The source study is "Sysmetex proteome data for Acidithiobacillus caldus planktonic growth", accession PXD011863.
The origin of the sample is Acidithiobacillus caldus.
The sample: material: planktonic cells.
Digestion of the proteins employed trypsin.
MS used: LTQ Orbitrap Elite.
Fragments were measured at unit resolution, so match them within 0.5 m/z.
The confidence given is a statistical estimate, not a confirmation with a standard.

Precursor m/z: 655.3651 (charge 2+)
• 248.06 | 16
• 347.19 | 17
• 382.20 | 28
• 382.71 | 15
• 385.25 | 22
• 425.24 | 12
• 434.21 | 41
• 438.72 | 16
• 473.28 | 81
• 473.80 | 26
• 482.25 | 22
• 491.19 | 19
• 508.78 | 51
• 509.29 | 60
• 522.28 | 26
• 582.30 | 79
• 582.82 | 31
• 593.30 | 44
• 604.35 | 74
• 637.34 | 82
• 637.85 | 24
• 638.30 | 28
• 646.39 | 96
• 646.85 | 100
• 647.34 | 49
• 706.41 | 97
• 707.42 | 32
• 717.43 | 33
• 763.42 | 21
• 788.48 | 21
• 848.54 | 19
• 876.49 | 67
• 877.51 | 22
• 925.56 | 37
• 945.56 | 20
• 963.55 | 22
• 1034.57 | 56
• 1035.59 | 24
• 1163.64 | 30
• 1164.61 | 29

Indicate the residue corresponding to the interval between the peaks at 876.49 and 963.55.
Gap: 87.06 | Match: serine (S) | Residue mass: 87.03

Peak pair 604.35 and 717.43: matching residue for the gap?
For a gap of 113.08, the match is leucine or isoleucine (L/I), with residue mass 113.08.

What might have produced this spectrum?
RVEHAIGLSAEK
Confidence: high

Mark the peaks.
y3 347.19
b7++ 382.20
b3 385.25
y4 434.21
b8++ 438.72
b9++ 482.25
b4 522.28
b11++ 582.30
b5 593.30
y6 604.35
precursor-H2O++ 646.85
b6 706.41
b6 iso1 707.42
y7 717.43
b7 763.42
y8 788.48
a8 848.54
b8 876.49
b8 iso1 877.51
y9 925.56
b9-H2O 945.56
b9 963.55
b10 1034.57
b10 iso1 1035.59
b11 1163.64